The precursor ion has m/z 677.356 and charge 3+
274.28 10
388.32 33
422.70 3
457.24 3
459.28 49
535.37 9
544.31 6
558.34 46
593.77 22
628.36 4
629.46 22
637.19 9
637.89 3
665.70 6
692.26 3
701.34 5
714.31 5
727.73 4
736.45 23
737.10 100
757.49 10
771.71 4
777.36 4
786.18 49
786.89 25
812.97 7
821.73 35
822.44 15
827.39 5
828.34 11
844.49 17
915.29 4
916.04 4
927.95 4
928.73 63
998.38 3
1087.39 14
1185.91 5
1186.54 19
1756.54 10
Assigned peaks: 274.28 y2+ +VR, 388.32 y3+ +N, 459.28 y4+ +A, 558.34 y5+ +V, 629.46 y6+ +A, 757.49 y7+ +Q, 844.49 y8+ +S, 422.70 y8++, 915.29 y19++, 828.34 b9+, 1087.39 b12+ +TSA, 544.31 b12++, 1186.54 b13+ +V, 593.77 b13++, 637.19 b14++ +S, 701.34 b15++ +Q, 737.10 b16++ +A, 786.18 b17++ +V, 821.73 b18++ +A, 928.73 b20++ +NV, 827.39 y8-NH3+, 998.38 b11-H2O+, 535.37 b12-H2O++, 628.36 b14-H2O++, 692.26 b15-H2O++, 727.73 b16-H2O++, 777.36 b17-H2O++, 812.97 b18-H2O++
Interpretation: ISGGPSSEITSAVSQAVANVR
Estimated probability: 99%
Also possible: none
Modifications: none | Explained intensity: 84% | Bond coverage: 11 of 20 | Species: Trichonephila clavipes | Observed mass: 2029.046 Da | Residues the ladder does not order: I1-S2, G3-I9, T10-A12

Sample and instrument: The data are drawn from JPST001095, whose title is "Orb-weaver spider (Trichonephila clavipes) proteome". Species of origin: Trichonephila clavipes. Conditions of this sample: material: dragline silk. The proteins underwent trypsin digestion. Instrument = LTQ Orbitrap. Fragment masses are of low resolution, good to about 0.5 m/z.